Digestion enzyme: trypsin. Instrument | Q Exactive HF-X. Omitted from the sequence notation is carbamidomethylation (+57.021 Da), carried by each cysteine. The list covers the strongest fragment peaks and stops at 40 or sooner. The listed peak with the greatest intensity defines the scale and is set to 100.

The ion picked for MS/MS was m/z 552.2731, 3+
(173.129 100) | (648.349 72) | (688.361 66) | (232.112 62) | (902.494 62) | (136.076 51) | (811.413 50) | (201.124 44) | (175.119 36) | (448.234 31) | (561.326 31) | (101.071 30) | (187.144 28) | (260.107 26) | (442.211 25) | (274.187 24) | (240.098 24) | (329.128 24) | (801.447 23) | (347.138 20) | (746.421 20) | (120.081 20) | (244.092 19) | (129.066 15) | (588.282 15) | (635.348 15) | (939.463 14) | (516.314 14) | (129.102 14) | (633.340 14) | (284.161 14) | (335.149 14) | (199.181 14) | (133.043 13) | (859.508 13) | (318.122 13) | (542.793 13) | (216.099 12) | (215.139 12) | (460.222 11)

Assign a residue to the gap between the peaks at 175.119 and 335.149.
The residue mass of cysteine (C) with carbamidomethylation is 160.031, which matches the gap of 160.030.

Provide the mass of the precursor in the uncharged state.
First m/z − 1.00728, then × 3: 1653.797 Da.

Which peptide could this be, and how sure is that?
CVSLQQQYSLLCR
Match confidence: high

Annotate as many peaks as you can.
101.071 imm(Q), 133.043 a1, 136.076 imm(Y), 173.129 internal SL-CO, 175.119 y1, 201.124 internal SL, 232.112 a2, 260.107 b2, 318.122 y2-NH3, 329.128 b3-H2O, 335.149 y2, 347.138 b3, 442.211 b4-H2O, 448.234 y3, 460.222 b4, 588.282 b5, 648.349 y5, 811.413 y6

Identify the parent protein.
NADP-dependent oxidoreductase domain-containing protein (DPMN_009317, A0A9D4MZU3, Dreissena polymorpha), residues 181 to 193.

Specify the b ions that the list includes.
b2, b3, b4 and b5.